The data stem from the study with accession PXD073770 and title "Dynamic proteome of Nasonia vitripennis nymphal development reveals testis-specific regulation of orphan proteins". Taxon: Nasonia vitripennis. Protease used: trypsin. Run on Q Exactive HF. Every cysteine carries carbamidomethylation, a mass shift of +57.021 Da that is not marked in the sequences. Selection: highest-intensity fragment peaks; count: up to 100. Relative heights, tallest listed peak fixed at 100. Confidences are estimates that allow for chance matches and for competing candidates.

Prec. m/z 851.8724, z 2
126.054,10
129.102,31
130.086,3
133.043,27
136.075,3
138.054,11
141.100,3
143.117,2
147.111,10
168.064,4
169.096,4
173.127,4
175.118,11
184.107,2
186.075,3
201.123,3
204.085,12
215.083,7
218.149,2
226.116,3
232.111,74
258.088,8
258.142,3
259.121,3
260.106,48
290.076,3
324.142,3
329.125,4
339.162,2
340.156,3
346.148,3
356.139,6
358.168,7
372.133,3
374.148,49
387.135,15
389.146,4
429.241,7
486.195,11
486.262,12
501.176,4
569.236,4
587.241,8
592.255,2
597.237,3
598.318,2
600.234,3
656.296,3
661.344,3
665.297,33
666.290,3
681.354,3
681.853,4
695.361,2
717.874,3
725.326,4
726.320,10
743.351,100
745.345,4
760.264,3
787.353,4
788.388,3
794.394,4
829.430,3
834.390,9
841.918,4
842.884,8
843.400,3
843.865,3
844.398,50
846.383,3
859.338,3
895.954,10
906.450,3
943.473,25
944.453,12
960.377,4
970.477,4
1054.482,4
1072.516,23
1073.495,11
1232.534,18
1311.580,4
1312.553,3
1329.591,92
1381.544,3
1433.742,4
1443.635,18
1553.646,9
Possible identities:
  CVNPCEVTPCGPNAK (0.99)
Theoretical neutral mass: 1701.7273 Da
Mass error: +1.7 ppm
Cleavages seen: 11 of 14
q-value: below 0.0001
From protein: Dumpy (A0A7M7QVF9)
Species: Nasonia vitripennis
Order taken from the database: C1-V2, P9-C10, P12-N13
What each peak is:
| m/z | ion |
|---|---|
| 743.351 | y7 |
| 1329.591 | y12 |
| 232.111 | a2 |
| 844.398 | y8 |
| 374.148 | b3 |
| 260.106 | b2 |
| 665.297 | y12^2 |
| 129.102 | y1-18 |
| 133.043 | a1 |
| 943.473 | y9 |
| 1072.516 | y10 |
| 1232.534 | y11 |
| 1443.635 | y13 |
| 486.262 | y5 |
| 147.111 | y1 |
| 726.320 | y7-17 |
| 258.088 | internal PC |
| 429.241 | y4 |
| 356.139 | b3-18 |
| 1311.580 | y12-18 |
| 501.176 | internal NPCE |
| 389.146 | internal CEV |
| 1054.482 | y10-18 |
| 960.377 | b8 |
| 1312.553 | y12-17 |
| 760.264 | b6 |
| 656.296 | y12-18^2 |
| 859.338 | b7 |
| 372.133 | internal NPC |
| 346.148 | a3 |
| 201.123 | y2-17 |
| 130.086 | y1-17 |
| 218.149 | y2 |